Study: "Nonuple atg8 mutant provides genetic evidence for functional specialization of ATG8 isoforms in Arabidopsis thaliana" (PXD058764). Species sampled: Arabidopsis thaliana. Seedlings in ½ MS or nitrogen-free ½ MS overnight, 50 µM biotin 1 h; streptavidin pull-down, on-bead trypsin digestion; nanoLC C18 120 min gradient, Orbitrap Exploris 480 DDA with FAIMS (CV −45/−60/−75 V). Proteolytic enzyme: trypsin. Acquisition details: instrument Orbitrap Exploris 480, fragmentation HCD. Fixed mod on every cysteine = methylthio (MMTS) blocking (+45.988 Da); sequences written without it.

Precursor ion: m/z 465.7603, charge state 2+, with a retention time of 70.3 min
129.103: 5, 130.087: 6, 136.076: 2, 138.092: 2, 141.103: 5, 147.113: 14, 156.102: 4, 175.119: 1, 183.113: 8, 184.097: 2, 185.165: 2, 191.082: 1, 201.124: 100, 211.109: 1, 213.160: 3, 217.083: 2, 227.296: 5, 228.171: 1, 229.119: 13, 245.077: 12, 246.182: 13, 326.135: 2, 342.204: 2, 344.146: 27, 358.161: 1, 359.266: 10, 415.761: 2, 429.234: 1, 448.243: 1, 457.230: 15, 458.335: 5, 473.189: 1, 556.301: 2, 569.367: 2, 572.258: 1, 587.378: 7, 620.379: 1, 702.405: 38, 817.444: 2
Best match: DLDEVLVK (0.99)
Modified residues: none; Elemental formula: C41H71N9O15; Error: -1.0 ppm; Share of listed intensity explained: 88%; Backbone bonds with an ion: 6 of 7; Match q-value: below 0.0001; Order taken from the database: D1-L2
Peaks accounted for:
201.124,a_2
702.405,y_6
344.146,b_3
457.230,internal LDEV
147.113,y_1
229.119,b_2
246.182,y_2
245.077,internal DE
359.266,y_3
587.378,y_5
130.087,y_1-NH3
458.335,y_4
129.103,y_1-H2O
213.160,internal VL
342.204,internal EVL
326.135,b_3-H2O
185.165,internal VL-CO
569.367,y_5-H2O
217.083,internal DE-CO
358.161,internal LDE
228.171,y_2-H2O
473.189,b_4
211.109,b_2-H2O
572.258,b_5